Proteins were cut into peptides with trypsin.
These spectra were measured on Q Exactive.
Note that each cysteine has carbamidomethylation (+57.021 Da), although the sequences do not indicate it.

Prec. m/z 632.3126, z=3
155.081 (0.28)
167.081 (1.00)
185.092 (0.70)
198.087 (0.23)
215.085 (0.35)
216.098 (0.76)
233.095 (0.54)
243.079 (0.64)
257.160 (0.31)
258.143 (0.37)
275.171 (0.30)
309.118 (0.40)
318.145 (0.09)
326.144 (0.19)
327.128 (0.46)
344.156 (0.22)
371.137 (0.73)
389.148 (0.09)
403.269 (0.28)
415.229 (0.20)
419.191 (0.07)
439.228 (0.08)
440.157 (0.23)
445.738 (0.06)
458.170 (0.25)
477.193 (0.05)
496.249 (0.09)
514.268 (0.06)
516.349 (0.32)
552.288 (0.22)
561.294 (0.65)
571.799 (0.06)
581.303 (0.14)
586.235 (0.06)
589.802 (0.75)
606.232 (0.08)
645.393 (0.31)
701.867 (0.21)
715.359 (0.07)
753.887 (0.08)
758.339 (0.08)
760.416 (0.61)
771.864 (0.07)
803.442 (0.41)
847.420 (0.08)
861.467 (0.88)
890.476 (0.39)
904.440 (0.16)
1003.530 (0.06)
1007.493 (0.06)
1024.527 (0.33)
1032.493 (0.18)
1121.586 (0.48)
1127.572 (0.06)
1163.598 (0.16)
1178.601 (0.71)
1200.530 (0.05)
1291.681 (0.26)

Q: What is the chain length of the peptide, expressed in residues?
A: Length: 16 residues.

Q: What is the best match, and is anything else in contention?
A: EMQSQLGPYTDELKQK - high, 99%

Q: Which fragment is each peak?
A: [(275.17, "y2"), (403.27, "y3"), (516.35, "y4"), (645.39, "y5"), (760.42, "y6"), (861.47, "y7"), (1024.53, "y8"), (1121.59, "y9"), (561.29, "y9(2+)"), (1178.60, "y10"), (589.80, "y10(2+)"), (1291.68, "y11"), (753.89, "y13(2+)"), (389.15, "b3"), (257.16, "y2-H2O"), (258.14, "y2-NH3"), (1007.49, "y8-NH3"), (552.29, "y9-H2O(2+)"), (701.87, "y12-NH3(2+)"), (243.08, "b2-H2O"), (371.14, "b3-H2O"), (458.17, "b4-H2O"), (586.24, "b5-H2O"), (233.10, "a2"), (155.08, "internal GP"), (198.09, "internal QS-H2O"), (216.10, "internal QS"), (318.15, "internal GPY"), (326.14, "internal QSQ-H2O"), (344.16, "internal QSQ"), (419.19, "internal GPYT")]

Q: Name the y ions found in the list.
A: y2, y3, y4, y5, y6, y7, y8, y9, y10, y11 and y13.

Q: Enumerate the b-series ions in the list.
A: b3.

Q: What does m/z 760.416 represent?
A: Peak at m/z 760.416, assigned y6: the last 6 residues (DELKQK), charge 1+.

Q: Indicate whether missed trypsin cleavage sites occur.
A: 1 in total, after K14.